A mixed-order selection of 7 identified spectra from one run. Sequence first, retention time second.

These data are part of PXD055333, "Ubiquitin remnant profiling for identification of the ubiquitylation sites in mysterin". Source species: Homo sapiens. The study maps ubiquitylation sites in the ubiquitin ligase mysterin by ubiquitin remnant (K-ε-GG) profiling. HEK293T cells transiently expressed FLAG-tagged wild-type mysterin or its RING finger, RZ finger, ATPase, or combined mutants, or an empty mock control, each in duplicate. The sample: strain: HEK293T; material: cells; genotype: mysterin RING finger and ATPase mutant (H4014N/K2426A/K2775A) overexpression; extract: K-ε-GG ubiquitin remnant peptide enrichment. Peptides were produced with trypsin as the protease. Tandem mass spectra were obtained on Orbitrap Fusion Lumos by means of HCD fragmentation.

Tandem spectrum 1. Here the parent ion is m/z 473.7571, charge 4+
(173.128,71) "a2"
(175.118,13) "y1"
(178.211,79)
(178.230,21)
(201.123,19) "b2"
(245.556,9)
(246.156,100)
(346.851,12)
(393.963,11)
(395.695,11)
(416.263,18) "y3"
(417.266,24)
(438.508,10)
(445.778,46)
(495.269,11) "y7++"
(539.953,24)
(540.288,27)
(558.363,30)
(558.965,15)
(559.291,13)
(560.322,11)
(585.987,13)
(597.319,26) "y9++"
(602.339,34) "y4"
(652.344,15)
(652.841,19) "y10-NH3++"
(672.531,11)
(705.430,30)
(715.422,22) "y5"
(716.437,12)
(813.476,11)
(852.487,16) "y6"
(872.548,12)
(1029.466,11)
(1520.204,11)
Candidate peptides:
#1 TVQK(+114.04)QGFHHLWLQR	almost certain, 99%
RT (min): 48.9

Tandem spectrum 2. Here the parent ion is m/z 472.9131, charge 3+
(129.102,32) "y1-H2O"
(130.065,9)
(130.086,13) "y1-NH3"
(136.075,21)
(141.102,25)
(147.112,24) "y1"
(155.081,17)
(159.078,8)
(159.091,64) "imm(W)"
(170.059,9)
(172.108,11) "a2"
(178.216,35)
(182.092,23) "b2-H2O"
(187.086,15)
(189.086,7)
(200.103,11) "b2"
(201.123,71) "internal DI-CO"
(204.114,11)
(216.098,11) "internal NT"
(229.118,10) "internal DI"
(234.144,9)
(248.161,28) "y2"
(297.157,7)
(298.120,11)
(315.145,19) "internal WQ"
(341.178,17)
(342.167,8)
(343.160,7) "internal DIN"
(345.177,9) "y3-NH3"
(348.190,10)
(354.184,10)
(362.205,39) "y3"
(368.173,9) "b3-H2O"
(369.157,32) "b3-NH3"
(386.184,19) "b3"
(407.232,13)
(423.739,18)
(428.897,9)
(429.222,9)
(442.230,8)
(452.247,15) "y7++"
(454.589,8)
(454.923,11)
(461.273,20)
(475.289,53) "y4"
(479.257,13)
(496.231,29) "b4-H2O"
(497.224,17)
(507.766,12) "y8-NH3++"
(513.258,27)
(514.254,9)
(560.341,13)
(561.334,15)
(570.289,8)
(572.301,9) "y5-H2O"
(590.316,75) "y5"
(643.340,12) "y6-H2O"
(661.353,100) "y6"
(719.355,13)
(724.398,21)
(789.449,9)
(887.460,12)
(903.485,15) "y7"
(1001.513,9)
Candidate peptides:
#1 QAWQK(+114.04)ADINTK	almost certain, 99%
RT (min): 43.5

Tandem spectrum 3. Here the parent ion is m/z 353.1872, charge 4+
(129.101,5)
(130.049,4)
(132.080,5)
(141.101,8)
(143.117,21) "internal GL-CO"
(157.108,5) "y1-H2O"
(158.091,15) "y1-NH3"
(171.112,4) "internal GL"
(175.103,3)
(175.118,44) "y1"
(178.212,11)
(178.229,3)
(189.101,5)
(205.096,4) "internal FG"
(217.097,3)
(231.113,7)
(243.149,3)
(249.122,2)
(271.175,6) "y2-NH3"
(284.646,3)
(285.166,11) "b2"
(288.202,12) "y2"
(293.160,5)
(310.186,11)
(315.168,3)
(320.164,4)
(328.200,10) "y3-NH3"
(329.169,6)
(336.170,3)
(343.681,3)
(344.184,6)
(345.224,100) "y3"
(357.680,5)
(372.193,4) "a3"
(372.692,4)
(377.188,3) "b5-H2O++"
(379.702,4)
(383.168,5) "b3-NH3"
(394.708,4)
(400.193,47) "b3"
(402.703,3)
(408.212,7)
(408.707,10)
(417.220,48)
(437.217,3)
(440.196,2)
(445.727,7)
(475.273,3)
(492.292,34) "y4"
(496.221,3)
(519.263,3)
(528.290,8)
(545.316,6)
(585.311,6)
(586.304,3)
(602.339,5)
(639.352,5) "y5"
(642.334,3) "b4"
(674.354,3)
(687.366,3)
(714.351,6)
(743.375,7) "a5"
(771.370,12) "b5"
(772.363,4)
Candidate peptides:
#1 RQDK(+114.04)EFFGLR	almost certain, 99%
RT (min): 50.4

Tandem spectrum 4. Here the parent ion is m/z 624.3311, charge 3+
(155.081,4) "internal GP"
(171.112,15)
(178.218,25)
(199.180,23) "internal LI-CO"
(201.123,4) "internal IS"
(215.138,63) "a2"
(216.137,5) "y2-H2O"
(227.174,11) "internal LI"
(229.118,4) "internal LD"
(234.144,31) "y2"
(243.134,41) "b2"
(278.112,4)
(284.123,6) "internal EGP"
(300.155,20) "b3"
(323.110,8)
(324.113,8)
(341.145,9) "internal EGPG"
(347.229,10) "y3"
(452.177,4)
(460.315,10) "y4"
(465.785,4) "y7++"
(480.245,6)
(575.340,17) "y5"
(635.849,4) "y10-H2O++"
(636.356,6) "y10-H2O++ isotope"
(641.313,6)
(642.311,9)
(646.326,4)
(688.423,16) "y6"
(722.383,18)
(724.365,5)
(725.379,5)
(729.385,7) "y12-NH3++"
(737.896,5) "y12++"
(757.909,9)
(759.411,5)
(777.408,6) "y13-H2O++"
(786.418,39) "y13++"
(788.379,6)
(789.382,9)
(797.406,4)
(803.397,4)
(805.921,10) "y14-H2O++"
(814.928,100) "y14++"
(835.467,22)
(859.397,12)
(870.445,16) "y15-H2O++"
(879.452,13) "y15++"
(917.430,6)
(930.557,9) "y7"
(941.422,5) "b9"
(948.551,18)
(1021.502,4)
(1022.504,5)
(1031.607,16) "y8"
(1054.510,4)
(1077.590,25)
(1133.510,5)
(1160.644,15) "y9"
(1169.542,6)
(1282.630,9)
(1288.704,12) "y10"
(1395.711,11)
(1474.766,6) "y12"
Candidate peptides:
#1 LEGPGEQETK(+114.04)LDLISK	almost certain, 99%
RT (min): 62.4

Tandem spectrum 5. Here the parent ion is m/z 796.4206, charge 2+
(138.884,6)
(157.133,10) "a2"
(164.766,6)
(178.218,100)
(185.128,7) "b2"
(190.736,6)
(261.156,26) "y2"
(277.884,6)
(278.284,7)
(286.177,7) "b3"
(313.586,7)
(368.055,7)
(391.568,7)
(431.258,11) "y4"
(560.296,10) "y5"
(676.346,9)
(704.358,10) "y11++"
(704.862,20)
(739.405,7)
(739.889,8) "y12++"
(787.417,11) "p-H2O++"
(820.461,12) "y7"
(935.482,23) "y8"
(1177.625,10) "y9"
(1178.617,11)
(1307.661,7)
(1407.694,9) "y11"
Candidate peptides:
#1 IATEK(+114.04)DFLEAVNK	almost certain, 99%
RT (min): 63.9

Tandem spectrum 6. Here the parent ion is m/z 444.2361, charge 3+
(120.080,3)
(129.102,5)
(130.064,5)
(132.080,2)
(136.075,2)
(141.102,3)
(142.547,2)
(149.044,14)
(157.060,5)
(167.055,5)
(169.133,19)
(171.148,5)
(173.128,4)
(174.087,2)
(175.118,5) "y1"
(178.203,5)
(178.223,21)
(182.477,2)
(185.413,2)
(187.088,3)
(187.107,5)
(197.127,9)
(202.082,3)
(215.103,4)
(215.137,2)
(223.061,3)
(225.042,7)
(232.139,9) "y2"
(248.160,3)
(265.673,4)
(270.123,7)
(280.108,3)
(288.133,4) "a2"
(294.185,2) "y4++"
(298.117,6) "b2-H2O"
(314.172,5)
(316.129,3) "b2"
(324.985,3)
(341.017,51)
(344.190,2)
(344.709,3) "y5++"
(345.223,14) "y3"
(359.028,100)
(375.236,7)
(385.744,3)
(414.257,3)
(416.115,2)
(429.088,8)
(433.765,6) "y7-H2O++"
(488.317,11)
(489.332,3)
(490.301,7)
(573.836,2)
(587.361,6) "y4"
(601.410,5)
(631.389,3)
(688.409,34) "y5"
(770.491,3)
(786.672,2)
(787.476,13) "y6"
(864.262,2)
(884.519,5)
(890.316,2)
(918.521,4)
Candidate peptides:
#1 EWMPVTK(+114.04)LGR	almost certain, 99%
RT (min): 61.0

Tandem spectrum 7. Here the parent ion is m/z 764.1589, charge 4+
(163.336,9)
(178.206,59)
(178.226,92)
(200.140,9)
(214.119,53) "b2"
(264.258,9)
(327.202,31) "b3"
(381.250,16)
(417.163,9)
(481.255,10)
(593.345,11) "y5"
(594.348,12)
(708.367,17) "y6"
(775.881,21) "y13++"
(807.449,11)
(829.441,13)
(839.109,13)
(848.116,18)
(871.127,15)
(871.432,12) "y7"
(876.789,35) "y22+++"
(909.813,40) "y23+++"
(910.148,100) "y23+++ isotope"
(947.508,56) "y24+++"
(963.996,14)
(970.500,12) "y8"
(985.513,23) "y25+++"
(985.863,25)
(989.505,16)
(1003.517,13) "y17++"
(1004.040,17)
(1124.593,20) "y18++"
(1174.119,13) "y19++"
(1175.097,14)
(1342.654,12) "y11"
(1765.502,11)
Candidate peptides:
#1 VNLVSGHVK(+114.04)TQLIAHDKEVYDIAFSR	almost certain, 99%
RT (min): 76.1